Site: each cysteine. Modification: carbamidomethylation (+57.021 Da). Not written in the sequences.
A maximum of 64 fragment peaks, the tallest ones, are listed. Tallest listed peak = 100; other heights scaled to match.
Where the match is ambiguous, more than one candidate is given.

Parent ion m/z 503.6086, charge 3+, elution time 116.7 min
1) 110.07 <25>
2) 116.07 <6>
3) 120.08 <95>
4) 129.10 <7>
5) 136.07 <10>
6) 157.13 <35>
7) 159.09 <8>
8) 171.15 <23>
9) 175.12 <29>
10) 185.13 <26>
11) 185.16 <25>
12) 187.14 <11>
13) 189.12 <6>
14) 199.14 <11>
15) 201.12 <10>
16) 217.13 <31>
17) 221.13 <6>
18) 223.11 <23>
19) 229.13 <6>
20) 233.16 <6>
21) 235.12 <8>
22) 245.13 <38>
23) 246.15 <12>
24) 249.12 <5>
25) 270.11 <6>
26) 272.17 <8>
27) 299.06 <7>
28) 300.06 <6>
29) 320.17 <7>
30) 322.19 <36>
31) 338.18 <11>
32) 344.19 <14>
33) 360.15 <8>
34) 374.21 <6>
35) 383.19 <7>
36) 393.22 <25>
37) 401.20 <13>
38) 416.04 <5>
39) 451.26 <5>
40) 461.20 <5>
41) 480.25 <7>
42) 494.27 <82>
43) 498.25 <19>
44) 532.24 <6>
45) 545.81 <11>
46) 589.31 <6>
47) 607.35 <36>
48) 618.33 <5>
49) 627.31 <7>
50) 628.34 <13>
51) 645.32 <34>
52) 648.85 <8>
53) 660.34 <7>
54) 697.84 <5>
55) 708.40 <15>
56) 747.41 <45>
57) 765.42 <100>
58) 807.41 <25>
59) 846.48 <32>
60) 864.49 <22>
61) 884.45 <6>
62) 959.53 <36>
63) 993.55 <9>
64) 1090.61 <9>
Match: IATDPFVGTLTFAR 99%
Molecular formula: C70H109N17O20
Precursor error: +0.3 ppm
Share of listed intensity explained: 67%
Bond coverage: 11 of 13
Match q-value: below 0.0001
Residues the ladder does not order: I1-A2, T3-D4
Peaks accounted for:
1) 110.07 <25> [?]
2) 116.07 <6> [?]
3) 120.08 <95> [imm F]
4) 129.10 <7> [?]
5) 136.07 <10> [?]
6) 157.13 <35> [a2]
7) 159.09 <8> [?]
8) 171.15 <23> [?]
9) 175.12 <29> [y1]
10) 185.13 <26> [b2]
11) 185.16 <25> [?]
12) 187.14 <11> [?]
13) 189.12 <6> [?]
14) 199.14 <11> [?]
15) 201.12 <10> [?]
16) 217.13 <31> [int. PF-CO]
17) 221.13 <6> [int. TF-CO]
18) 223.11 <23> [?]
19) 229.13 <6> [y2-NH3]
20) 233.16 <6> [?]
21) 235.12 <8> [?]
22) 245.13 <38> [int. PF]
23) 246.15 <12> [y2]
24) 249.12 <5> [int. TF]
25) 270.11 <6> [?]
26) 272.17 <8> [?]
27) 299.06 <7> [?]
28) 300.06 <6> [?]
29) 320.17 <7> [?]
30) 322.19 <36> [?]
31) 338.18 <11> [?]
32) 344.19 <14> [int. PFV]
33) 360.15 <8> [int. DPF]
34) 374.21 <6> [y7-H2O^2+]
35) 383.19 <7> [b4-H2O]
36) 393.22 <25> [y3]
37) 401.20 <13> [b4]
38) 416.04 <5> [?]
39) 451.26 <5> [?]
40) 461.20 <5> [int. TDPF]
41) 480.25 <7> [?]
42) 494.27 <82> [y4]
43) 498.25 <19> [b5]
44) 532.24 <6> [?]
45) 545.81 <11> [y10-H2O^2+]
46) 589.31 <6> [?]
47) 607.35 <36> [y5]
48) 618.33 <5> [?]
49) 627.31 <7> [b6-H2O]
50) 628.34 <13> [?]
51) 645.32 <34> [b6]
52) 648.85 <8> [?]
53) 660.34 <7> [?]
54) 697.84 <5> [?]
55) 708.40 <15> [y6]
56) 747.41 <45> [y7-H2O]
57) 765.42 <100> [y7]
58) 807.41 <25> [?]
59) 846.48 <32> [y8-H2O]
60) 864.49 <22> [y8]
61) 884.45 <6> [b9-H2O]
62) 959.53 <36> [?]
63) 993.55 <9> [y9-H2O]
64) 1090.61 <9> [y10-H2O]

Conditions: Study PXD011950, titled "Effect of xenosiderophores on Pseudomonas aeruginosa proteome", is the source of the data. Taxonomy: Pseudomonas aeruginosa PAO1. The sample: strain: PAO1; material: cell lysate; medium: iron-starvation medium. The digest was prepared with trypsin. The peptides were measured on Q Exactive.